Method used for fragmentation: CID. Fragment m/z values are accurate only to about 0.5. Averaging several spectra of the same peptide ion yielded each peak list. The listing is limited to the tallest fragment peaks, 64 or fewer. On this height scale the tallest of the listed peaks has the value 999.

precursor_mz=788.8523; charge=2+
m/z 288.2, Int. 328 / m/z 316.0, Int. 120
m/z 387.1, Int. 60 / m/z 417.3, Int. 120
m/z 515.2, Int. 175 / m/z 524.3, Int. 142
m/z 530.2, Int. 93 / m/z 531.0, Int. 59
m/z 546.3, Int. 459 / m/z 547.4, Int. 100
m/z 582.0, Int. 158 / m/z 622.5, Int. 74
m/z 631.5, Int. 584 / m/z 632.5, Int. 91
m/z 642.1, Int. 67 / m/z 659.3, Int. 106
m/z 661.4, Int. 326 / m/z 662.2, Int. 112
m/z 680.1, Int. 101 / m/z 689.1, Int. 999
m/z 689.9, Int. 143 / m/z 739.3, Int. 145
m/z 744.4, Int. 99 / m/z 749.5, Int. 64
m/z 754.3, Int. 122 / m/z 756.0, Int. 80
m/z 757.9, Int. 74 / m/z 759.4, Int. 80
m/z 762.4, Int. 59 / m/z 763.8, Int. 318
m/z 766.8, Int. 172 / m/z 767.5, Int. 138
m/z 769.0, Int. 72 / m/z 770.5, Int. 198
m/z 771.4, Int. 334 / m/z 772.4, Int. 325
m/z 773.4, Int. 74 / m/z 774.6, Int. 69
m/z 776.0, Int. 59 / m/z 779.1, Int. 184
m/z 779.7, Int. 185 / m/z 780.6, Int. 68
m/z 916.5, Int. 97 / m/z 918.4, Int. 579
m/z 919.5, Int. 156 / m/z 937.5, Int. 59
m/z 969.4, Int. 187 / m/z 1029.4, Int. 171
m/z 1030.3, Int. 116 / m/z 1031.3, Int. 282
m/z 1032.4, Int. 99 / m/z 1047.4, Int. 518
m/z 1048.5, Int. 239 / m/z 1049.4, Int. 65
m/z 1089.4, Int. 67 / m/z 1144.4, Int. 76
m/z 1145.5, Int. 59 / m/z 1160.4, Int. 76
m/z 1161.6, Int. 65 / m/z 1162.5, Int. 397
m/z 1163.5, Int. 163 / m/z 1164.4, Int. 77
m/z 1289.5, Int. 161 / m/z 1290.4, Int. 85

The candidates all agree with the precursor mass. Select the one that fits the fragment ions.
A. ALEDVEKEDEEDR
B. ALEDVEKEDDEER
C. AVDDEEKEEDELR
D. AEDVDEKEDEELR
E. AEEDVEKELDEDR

The answer is D. Tally of matched b and y ions: 4 for A, 5 for B, 11 for C, 18 for D and 2 for E.

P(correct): 0.99
Assigned peaks: y11 2+ (689.1), y10 2+ (631.5), y7 (918.4), y8 (1047.4), y4 (546.3), y9 (1162.5), y2 (288.2), y5 (661.4), b9 (1031.3), y8 isotope (1048.5), parent-H2O 2+ (779.7), y8-H2O 2+ (515.2), y8-H2O (1029.4), y9 isotope (1163.5), b11 (1289.5), y9 2+ (582.0), y7 isotope (919.5), y8 2+ (524.3), b3 (316.0), y3 (417.3), y8-H2O isotope (1030.3), b6 (659.3), y4 isotope (547.4), y12-H2O 2+ (744.4), b9 isotope (1032.4), b8 (916.5), b5 (530.2), b11 isotope (1290.4), a7 (759.4), b10 (1160.4), y9-H2O (1144.4), b10 isotope (1161.6), a4 (387.1)